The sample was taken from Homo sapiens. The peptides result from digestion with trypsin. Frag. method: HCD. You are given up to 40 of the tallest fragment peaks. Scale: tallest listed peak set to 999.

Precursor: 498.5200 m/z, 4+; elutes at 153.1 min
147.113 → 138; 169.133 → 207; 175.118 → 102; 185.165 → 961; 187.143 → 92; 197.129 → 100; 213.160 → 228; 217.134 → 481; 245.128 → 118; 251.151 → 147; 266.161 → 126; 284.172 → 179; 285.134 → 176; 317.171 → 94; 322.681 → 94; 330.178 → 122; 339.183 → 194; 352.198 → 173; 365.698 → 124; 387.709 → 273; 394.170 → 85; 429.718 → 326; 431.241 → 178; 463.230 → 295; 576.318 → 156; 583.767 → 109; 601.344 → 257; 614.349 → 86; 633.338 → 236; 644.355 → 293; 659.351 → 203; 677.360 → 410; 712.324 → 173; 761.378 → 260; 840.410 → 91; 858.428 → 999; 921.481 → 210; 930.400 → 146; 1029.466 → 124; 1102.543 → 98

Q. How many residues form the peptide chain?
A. It has 17 residues.

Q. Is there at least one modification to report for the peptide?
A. The answer is yes: carbamidomethylation on C12.

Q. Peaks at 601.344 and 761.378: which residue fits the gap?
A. Measured gap 160.034 versus residue mass 160.031: a match to cysteine (C) with carbamidomethylation.

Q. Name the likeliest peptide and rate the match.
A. IVPVEHLTPFPC[+57.0215]GIFHK (confident, 99%)

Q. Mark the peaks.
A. 147.113 y1 +K, 284.172 y2 +H, 431.241 y3 +F, 601.344 y5 +GI, 761.378 y6 +C[+57.0215], 858.428 y7 +P, 429.718 y7++, 1102.543 y9 +PF, 213.160 b2 +IV, 266.161 y2-H2O, 185.165 a2, 169.133 int(VP-CO), 197.129 int(VP), 217.134 int(PF-CO), 245.128 int(PF), 251.151 int(HL), 285.134 int(FH), 352.198 int(HLT), 463.230 int(PVEH), 576.318 int(PVEHL), 677.360 int(PVEHLT), 712.324 int(PC[+57.0215]GIFH)